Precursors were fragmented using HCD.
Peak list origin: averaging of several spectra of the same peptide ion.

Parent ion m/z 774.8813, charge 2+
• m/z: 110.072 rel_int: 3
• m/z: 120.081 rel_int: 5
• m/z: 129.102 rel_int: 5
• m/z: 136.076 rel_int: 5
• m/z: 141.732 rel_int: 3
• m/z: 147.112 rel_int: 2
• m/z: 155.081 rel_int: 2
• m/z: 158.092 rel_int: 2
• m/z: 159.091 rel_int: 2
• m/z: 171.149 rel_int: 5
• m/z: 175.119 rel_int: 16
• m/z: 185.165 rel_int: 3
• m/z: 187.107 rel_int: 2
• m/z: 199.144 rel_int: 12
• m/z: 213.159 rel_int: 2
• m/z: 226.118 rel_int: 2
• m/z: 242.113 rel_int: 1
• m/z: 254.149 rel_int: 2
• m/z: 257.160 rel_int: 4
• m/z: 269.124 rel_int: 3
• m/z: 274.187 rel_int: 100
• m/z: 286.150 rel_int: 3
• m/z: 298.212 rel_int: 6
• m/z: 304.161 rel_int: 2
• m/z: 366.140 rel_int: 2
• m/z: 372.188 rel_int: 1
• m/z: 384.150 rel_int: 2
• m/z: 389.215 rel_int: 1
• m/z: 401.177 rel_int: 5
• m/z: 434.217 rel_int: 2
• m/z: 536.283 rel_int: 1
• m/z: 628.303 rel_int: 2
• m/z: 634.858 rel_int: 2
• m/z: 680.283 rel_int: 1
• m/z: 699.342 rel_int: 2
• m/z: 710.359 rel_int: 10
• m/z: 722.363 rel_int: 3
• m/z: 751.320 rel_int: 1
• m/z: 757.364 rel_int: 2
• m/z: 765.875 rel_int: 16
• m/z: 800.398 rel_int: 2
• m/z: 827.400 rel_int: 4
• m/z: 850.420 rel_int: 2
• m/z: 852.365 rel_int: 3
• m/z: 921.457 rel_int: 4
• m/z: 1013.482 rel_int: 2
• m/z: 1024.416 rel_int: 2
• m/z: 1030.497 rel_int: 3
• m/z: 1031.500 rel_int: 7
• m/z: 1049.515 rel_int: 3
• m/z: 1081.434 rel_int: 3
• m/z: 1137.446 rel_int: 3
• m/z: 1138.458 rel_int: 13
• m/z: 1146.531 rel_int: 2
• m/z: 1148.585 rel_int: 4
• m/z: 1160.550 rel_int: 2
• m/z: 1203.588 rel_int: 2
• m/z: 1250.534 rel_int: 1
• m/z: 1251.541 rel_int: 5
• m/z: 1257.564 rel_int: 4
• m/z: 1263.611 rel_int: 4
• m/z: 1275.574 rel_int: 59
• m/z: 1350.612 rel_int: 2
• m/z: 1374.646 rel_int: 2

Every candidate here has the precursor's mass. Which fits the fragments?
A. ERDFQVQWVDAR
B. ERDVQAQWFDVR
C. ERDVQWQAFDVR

Answer: B

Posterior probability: 0.99
Peak identities: y1 +R (175.119), y2 +V (274.187), y3 +D (389.215), y4 +F (536.283), y5 +W (722.363), y6 +Q (850.420), y7 +A (921.457), y8 +Q (1049.515), y9 +V (1148.585), y10 +D (1263.611), y11^2 +R (710.359), b2 +ER (286.150), b3 +D (401.177), b5 +VQ (628.303), b6 +A (699.342), b7 +Q (827.400), b8 +W (1013.482), b9 +F (1160.550), b10 +D (1275.574), b11 +V (1374.646), y1-NH3 (158.092), y2-NH3 (257.160), y3-NH3 (372.188), y8-H2O (1031.500), b2-NH3 (269.124), b3-NH3 (384.150), b10-H2O (1257.564), precursor-H2O^2 (765.875), F immonium (120.081), W immonium (159.091)